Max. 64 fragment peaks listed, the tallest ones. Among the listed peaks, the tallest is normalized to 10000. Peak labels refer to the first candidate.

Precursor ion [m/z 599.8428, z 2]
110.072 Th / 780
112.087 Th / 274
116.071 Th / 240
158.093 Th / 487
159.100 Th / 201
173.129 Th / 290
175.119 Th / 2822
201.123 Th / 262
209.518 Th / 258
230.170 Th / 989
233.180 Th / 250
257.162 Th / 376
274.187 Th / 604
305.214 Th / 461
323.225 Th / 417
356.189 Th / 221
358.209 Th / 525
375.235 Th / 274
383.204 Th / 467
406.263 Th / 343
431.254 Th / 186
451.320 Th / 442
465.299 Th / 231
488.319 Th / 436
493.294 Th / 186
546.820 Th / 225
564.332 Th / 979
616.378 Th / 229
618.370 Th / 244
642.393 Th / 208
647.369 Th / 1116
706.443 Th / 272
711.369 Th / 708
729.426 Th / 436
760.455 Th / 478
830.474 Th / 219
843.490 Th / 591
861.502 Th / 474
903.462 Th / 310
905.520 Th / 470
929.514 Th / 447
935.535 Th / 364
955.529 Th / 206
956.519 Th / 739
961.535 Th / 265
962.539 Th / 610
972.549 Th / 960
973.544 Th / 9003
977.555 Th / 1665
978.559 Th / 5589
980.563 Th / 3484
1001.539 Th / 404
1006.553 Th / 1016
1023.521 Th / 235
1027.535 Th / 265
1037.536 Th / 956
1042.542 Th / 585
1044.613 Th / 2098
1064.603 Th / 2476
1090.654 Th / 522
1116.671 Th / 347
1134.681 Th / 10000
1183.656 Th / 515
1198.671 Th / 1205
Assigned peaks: y1 (175.119) | y2 (274.187) | y3 (375.235) | y4 (488.319) | b1 (406.263) | b2 (493.294) | b3 (564.332) | b4 (711.369) | y1-NH3 (158.093) | y2-NH3 (257.162) | y3-NH3 (358.209) | y6-CH4SO (642.393) | y7-CH4SO (729.426) | b4-CH4SO (647.369) | b5-CH4SO (760.455) | b6-CH4SO (861.502) | b7-H2O (1006.553) | a2 (465.299) | Imm-R-NH3 (112.087) | intact tag (305.214)
Top hit: (+304.21)-TSAM(+15.99)LTVR
ID confidence: 90%
Monoisotopic mass: 1197.6712 Da
Precursor mass error: -0.1 ppm
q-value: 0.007

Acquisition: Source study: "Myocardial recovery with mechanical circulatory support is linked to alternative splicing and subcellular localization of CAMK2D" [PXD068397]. Sample origin: Homo sapiens. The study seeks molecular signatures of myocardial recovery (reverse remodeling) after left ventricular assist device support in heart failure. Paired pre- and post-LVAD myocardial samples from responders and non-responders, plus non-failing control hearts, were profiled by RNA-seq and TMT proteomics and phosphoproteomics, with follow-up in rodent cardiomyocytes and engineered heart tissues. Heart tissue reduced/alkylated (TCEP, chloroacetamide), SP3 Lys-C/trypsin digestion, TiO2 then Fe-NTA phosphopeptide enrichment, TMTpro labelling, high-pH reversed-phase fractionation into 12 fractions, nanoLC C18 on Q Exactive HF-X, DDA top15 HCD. The protein sample was treated with trypsin for digestion. MS used: Q Exactive HF-X. Fragments with a clear isotope pattern were recalculated as singly charged ions.